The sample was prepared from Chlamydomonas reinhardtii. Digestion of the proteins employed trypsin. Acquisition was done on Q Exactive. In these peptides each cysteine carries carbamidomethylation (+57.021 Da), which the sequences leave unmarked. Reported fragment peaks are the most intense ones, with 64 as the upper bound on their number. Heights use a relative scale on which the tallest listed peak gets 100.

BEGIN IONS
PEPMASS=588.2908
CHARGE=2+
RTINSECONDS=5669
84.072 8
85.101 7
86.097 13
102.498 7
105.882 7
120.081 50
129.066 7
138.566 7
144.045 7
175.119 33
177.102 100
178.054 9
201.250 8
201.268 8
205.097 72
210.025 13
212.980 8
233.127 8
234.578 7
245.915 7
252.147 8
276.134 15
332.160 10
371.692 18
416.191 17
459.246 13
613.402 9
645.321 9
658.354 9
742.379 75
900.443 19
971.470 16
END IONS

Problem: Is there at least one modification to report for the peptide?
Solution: None to report.

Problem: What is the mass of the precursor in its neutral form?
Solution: (m/z − 1.00728) × 2 = 1174.567 Da.

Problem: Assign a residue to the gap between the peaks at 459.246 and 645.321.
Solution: The observed gap, 186.075, agrees with the residue mass of tryptophan (W), 186.079.

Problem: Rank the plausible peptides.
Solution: GFAGTPWFHR
Confidence: 99%

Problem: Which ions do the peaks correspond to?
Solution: imm F at 120.081; AG internal at 129.066; y1 at 175.119; a2 at 177.102; b2 at 205.097; b3 at 276.134; y5++ at 371.692; b5-H2O at 416.191; y3 at 459.246; y4 at 645.321; y5 at 742.379; y7 at 900.443

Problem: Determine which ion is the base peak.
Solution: The ion observed at m/z 177.102 is a2. It represents the first 2 residues (GF), charge 1+, minus CO.